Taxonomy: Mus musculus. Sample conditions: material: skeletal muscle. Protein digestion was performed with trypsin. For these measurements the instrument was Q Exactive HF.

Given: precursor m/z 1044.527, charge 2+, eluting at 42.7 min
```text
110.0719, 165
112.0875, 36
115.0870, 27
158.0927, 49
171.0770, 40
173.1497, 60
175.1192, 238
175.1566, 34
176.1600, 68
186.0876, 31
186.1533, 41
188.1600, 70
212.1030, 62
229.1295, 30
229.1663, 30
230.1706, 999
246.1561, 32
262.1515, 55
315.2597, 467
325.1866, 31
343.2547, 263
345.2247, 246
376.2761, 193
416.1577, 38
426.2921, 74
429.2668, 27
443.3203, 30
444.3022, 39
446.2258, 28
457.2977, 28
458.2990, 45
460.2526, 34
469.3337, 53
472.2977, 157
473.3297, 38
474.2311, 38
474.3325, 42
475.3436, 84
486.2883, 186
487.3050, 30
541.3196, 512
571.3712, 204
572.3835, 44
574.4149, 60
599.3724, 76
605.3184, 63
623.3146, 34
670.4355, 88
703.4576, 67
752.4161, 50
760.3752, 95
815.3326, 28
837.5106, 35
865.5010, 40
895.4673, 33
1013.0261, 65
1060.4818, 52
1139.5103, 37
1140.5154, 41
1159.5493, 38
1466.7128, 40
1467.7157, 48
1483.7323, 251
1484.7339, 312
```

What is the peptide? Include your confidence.
(tmt)-IM(ox)DPNIVGNEHYDVAR
Reliability: 99%
Could also be: none

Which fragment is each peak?
110.0719 is imm. H | 112.0875 is imm. R-NH3 | 158.0927 is y1-NH3 | 175.1192 is y1 | 229.1295 is y2-NH3 | 230.1706 is intact tag | 246.1561 is y2 | 315.2597 is a1 | 325.1866 is PNI internal | 343.2547 is b1 | 345.2247 is y3 | 416.1577 is HYD internal | 426.2921 is b2-CH4SO | 460.2526 is y4 | 541.3196 is b3-CH4SO | 605.3184 is b3 | 623.3146 is y5 | 752.4161 is b5-CH4SO | 760.3752 is y6 | 865.5010 is b6-CH4SO | 1060.4818 is y9 | 1159.5493 is y10 | 1466.7128 is y13-NH3 | 1467.7157 is y13-NH3 13C | 1483.7323 is y13 | 1484.7339 is y13 13C

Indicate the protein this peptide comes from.
ATP synthase F(1) complex catalytic subunit beta, mitochondrial (Atp5f1b, P56480), residues 407 to 422.

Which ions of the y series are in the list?
y1, y2, y3, y4, y5, y6, y9, y10 and y13.